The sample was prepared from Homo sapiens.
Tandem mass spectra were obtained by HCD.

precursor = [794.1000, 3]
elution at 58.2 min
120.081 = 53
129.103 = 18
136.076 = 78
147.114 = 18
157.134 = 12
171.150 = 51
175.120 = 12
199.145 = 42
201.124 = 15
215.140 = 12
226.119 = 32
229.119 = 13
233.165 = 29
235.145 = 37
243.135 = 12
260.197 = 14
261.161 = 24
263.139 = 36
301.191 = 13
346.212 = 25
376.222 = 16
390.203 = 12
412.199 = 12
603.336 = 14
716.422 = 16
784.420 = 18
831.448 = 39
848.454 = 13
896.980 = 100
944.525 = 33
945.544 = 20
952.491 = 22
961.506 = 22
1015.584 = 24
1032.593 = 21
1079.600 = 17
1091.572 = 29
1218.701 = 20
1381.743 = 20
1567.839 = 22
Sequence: VVFLEPQWYSVLEKDSVTLK - secure
Precursor mass error: +2.3 ppm
Bonds covered: 11 of 19
Protein match: Low affinity immunoglobulin gamma Fc region receptor III-B (FCGR3B, O75015)
Position in protein: 27-46
Fragment assignments: 120.081 [Imm-F] | 129.103 [y(1)-H2O] | 136.076 [Imm-Y] | 147.114 [y(1)] | 171.150 [a(2)] | 199.145 [b(2)] | 201.124 [internal VT] | 215.140 [internal TL] | 226.119 [internal PQ] | 233.165 [internal FL-CO] | 243.135 [internal LE] | 260.197 [y(2)] | 261.161 [internal FL] | 346.212 [b(3)] | 390.203 [internal FLE] | 412.199 [internal PQW] | 784.420 [y(13)^2+] | 848.454 [y(14)^2+] | 896.980 [y(15)^2+] | 952.491 [b(16)-NH3^2+] | 961.506 [y(16)^2+] | 1015.584 [y(9)-NH3] | 1032.593 [y(9)] | 1091.572 [y(18)^2+] | 1218.701 [y(11)] | 1381.743 [y(12)] | 1567.839 [y(13)]